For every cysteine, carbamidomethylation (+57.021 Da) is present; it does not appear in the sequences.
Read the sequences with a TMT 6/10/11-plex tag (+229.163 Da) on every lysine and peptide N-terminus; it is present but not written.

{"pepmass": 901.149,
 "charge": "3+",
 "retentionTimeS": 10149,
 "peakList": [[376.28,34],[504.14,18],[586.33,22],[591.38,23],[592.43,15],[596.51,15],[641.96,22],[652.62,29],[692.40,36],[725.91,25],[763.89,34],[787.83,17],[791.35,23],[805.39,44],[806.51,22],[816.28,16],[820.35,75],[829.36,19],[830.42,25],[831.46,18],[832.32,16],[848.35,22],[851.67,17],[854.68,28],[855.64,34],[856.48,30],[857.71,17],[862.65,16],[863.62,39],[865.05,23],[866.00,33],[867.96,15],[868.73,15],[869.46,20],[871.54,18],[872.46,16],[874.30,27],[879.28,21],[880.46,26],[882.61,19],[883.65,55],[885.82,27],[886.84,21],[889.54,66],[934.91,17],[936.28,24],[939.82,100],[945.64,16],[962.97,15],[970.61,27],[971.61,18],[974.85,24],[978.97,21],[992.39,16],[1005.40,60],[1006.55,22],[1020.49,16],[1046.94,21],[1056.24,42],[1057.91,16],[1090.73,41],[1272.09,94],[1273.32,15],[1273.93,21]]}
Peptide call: YAVDDVQYVDEIASVLTSQK
P(correct): 90%
Intensity explained: 27%; Backbone bonds with an ion: 9 of 19; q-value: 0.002; Species: Homo sapiens
Assigned peaks: 376.28 (y1), 504.14 (y2), 591.38 (y3), 692.40 (y4), 805.39 (y5), 1020.49 (b7), 763.89 (b11^2+), 820.35 (b12^2+), 855.64 (b13^2+), 1005.40 (b16^2+), 1056.24 (b17^2+), 1090.73 (b18-H2O^2+), 806.51 (y5 isotope)

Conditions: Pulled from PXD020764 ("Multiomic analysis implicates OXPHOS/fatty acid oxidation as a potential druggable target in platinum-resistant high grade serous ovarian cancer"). This one is from Homo sapiens. The proteins were cleaved with trypsin. How were the spectra acquired? On Orbitrap Fusion, using CID. The fragment scans are low resolution (about ±0.5 m/z).